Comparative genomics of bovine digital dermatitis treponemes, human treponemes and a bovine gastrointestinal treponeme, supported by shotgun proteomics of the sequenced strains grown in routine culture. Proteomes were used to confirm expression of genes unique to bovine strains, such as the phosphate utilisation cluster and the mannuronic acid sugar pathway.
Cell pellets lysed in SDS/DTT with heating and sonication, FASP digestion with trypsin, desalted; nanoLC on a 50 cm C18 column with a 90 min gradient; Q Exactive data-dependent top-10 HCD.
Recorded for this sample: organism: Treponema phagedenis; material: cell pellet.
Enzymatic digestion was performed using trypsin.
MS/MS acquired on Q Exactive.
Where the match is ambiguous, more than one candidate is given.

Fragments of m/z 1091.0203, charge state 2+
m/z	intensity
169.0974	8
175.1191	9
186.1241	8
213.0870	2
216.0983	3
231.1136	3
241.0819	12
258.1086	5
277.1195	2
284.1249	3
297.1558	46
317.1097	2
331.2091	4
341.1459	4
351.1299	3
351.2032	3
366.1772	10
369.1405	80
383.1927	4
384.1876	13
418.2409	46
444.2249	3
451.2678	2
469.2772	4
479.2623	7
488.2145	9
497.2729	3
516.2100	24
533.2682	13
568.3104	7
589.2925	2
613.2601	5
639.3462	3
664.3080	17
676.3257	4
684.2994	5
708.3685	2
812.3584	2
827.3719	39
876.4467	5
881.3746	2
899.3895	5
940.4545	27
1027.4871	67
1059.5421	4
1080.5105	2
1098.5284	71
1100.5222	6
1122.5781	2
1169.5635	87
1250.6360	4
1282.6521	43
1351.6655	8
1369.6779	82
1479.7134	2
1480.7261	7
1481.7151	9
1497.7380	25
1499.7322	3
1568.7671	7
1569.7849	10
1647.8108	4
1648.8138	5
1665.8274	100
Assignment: [Gln->pyro-Glu]-QEQFPAQSLAASLYMDSGVR [99%]
Mods: cyclisation to pyroglutamate on the N-terminus; Backbone bonds with an ion: 17 of 19; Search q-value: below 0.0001; From protein: Tyrosine phenol-lyase (tpl, A0A0B7GY79); Position in protein: 364-383; Observed mass: 2180.026 Da
Fragment matches:
ion	m/z
int(PA)	169.0974
y1+	175.1191
a2+	213.0870
int(QS)	216.0983
b2+	241.0819
int(EQ)	258.1086
int(PAQ)	297.1558
y3+	331.2091
a3+	341.1459
b3-H2O+	351.1299
b3+	369.1405
int(PAQS)	384.1876
y4+	418.2409
int(QFPA)	444.2249
a4+	488.2145
int(PAQSL)	497.2729
b4+	516.2100
y5+	533.2682
int(PAQSLA)	568.3104
b5+	613.2601
y6+	664.3080
b6+	684.2994
b7+	812.3584
y7+	827.3719
b8-H2O+	881.3746
b8+	899.3895
y8+	940.4545
y9+	1027.4871
y10-H2O+	1080.5105
y10+	1098.5284
y11+	1169.5635
y12+	1282.6521
y13-H2O+	1351.6655
y13+	1369.6779
y14-H2O+	1479.7134
y14+	1497.7380
y15+	1568.7671
y16-H2O+	1647.8108
y16-NH3+	1648.8138
y16+	1665.8274